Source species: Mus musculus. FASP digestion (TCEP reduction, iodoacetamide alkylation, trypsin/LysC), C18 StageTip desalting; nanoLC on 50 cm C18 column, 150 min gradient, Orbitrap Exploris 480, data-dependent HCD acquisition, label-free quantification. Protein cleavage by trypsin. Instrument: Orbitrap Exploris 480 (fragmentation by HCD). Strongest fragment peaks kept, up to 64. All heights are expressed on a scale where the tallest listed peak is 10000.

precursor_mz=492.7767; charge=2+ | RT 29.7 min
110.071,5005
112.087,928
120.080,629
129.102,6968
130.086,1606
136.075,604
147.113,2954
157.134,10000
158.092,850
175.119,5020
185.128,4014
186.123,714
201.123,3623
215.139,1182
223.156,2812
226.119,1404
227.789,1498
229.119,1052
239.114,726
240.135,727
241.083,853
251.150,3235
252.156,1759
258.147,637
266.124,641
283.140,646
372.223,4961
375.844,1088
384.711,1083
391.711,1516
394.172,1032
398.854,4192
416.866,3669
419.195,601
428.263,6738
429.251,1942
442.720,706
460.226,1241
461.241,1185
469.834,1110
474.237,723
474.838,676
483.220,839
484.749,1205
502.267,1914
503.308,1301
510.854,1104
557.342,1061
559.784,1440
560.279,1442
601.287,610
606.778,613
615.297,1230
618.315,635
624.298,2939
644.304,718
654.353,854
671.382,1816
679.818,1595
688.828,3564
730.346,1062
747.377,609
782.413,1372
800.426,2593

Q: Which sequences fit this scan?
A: ALENGKPQK - 99%

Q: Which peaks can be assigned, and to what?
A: 157.134 a2 | 129.102 y1-H2O | 372.223 y3 | 185.128 b2 | 147.113 y1 | 800.426 y7 | 671.382 y6 | 130.086 y1-NH3 | 391.711 y7-H2O^2+ | 782.413 y7-H2O | 557.342 y5 | 654.353 y6-NH3 | 258.147 y2-NH3

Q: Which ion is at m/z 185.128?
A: The ion b2 gives the peak at m/z 185.128; it corresponds to the first 2 residues (AL), charge 1+.

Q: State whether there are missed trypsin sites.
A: Zero missed sites.

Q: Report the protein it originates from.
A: Very long chain fatty acid elongase 4 (Elovl4, Q9EQC4), residues 297 to 305.